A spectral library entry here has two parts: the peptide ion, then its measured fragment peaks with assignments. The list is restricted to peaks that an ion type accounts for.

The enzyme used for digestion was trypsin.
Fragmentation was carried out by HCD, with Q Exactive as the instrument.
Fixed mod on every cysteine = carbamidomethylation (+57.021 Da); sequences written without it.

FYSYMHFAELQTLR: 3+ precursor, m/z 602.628
136.08 80 immonium Y
175.12 7 y1
283.14 73 a2
517.31 12 y4
519.20 12 int(SYMH)
557.80 25 y9^2+
630.40 16 y5
748.37 15 y12^2+
759.43 24 y6
830.48 61 y7
977.54 100 y8
1114.60 35 y9
Estimated confidence: confident

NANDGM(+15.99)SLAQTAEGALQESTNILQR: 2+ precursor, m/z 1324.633
303.18 29 y2
416.26 56 y3
643.39 30 y5
744.44 20 y6
831.47 72 y7
960.51 52 y8
1088.58 84 y9
1201.66 68 y10
1312.68 24 y12-NH3
1329.72 100 y12
1458.76 88 y13
1529.80 55 y14
1630.86 90 y15
1741.88 34 y16-NH3
1758.91 32 y16
1829.92 77 y17
Estimated confidence: confident